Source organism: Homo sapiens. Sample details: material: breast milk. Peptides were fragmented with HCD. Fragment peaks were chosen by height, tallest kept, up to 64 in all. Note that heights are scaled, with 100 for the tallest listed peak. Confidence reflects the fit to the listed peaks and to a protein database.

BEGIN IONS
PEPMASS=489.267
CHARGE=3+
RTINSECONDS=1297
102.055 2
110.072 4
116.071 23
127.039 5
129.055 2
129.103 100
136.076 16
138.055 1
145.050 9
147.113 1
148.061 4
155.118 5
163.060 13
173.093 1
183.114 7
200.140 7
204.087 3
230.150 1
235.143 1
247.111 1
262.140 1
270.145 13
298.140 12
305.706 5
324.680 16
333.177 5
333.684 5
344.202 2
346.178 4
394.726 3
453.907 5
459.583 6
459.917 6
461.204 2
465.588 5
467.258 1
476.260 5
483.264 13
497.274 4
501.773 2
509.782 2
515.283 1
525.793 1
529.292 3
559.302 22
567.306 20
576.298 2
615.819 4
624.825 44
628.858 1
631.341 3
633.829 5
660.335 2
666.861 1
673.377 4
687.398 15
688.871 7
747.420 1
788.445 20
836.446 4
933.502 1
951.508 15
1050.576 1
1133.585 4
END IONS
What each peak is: [(116.071, "y1"), (136.076, "Imm-Y"), (183.114, "b2-NH3"), (200.140, "b2"), (230.150, "int. TK"), (247.111, "y2"), (298.140, "b3-NH3"), (344.202, "y6²⁺"), (346.178, "y3"), (394.726, "y7²⁺"), (465.588, "y12³⁺"), (476.260, "y8²⁺"), (483.264, "prec-H2O³⁺"), (497.274, "b5-H2O"), (515.283, "b5"), (525.793, "y9²⁺"), (559.302, "y5"), (567.306, "y10-H2O²⁺"), (624.825, "y11-H2O²⁺"), (633.829, "y11²⁺"), (660.335, "b6-H2O"), (666.861, "b12-H2O²⁺"), (687.398, "y6"), (688.871, "y12-H2O²⁺"), (788.445, "y7"), (933.502, "y8-H2O"), (951.508, "y8"), (1050.576, "y9")]
Best hit: AKDTVYTKGRVMP, confident, 98%
Modified residues: none
Calculated mass: 1464.7759 Da
Share of listed intensity explained: 51%
Protein: Beta-casein (CSN2, P05814)
Residues: 104-116
Organism: Homo sapiens
Neutral mass: 1464.779 Da